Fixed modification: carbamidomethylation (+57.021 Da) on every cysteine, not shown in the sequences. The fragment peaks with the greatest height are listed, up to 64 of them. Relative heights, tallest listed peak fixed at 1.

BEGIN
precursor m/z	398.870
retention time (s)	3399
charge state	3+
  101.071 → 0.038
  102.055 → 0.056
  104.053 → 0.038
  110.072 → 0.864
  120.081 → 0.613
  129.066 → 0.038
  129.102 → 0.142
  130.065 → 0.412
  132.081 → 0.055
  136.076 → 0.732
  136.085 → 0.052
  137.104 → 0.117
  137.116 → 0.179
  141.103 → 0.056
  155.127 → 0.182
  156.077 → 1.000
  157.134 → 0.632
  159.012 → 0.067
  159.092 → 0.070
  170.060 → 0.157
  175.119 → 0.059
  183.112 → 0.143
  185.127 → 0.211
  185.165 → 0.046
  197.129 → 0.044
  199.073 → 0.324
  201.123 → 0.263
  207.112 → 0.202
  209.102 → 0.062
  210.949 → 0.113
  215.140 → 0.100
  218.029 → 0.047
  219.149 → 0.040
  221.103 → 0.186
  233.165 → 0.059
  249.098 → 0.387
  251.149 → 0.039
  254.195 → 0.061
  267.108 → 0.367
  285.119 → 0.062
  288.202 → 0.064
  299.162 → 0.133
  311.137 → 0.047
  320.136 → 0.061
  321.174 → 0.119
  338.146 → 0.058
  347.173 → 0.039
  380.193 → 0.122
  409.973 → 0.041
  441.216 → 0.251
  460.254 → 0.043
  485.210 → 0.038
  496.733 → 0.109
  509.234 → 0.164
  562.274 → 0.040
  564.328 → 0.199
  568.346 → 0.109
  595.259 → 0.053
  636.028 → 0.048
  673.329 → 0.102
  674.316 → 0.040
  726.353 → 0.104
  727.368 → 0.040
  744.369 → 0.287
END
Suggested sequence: ALEHAFQLEH
Conf.: high
Close rivals: none close
Formula: C54H79N15O16
Bond coverage: 7 of 9
From protein: Cytoplasmic dynein 1 heavy chain 1 (DYNC1H1, Q14204)
Position in protein: 2436-2445
Order taken from the database: F6-L8
Peak annotations: y1 at 156.077 | y2 at 285.119 | y5 at 673.329 | y6 at 744.369 | y7^2 at 441.216 | y9^2 at 562.274 | b2 at 185.127 | y2-18 at 267.108 | y3-18 at 380.193 | y4-17 at 509.234 | y6-18 at 726.353 | y8-18^2 at 496.733 | a2 at 157.134 | internal-HA at 209.102 | internal-EHA-18 at 320.136 | internal-EHA at 338.146 | internal-AFQ at 347.173 | internal-AFQL at 460.254 | internal-EHAF at 485.210 | immonium Q at 101.071 | immonium E at 102.055 | immonium H at 110.072 | immonium F at 120.081

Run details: Taxonomy: Homo sapiens. Method used for fragmentation: HCD.